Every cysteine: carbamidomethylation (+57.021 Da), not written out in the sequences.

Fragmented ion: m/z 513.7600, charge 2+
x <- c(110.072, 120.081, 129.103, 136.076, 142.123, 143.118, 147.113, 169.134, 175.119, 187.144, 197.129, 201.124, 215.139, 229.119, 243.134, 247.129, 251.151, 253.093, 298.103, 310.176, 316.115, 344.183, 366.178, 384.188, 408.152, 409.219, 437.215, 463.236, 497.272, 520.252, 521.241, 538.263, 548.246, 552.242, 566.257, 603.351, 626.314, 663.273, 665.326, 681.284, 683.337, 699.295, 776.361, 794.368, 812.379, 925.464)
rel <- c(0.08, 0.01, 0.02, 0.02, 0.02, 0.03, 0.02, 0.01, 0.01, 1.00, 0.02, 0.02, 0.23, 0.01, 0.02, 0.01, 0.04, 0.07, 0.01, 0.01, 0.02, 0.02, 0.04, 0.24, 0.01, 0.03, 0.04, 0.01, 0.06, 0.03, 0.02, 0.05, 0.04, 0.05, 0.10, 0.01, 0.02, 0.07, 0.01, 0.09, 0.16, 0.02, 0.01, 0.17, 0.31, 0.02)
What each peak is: {"y2 +DL": 247.129, "y3 +H": 384.188, "y4 +L": 497.272, "y5 +E": 626.314, "y6 +G": 683.337, "y7 +E": 812.379, "y8 +L": 925.464, "y8 2+": 463.236, "b2 +TL": 215.139, "b3 +E": 344.183, "y2-H2O": 229.119, "y3-H2O": 366.178, "y6-H2O": 665.326, "y7-H2O": 794.368, "b2-H2O": 197.129, "a2": 187.144, "int. LE": 243.134, "int. LH": 251.151, "int. HD": 253.093, "int. EGE-H2O": 298.103, "int. EGE": 316.115, "int. GELH": 437.215, "H immonium": 110.072}
Interpretation: TLEGELHDL
Conf.: confident
Modified residues: none; Formula: C44H71N11O17; Precursor mass error: +2.4 ppm; Share of listed intensity explained: 79%; Cleavages seen: 7 of 8; Neutral mass: 1025.505 Da; Residues whose order the peaks leave open: D8-L9

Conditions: Biological source: Homo sapiens. The method of fragmentation was HCD.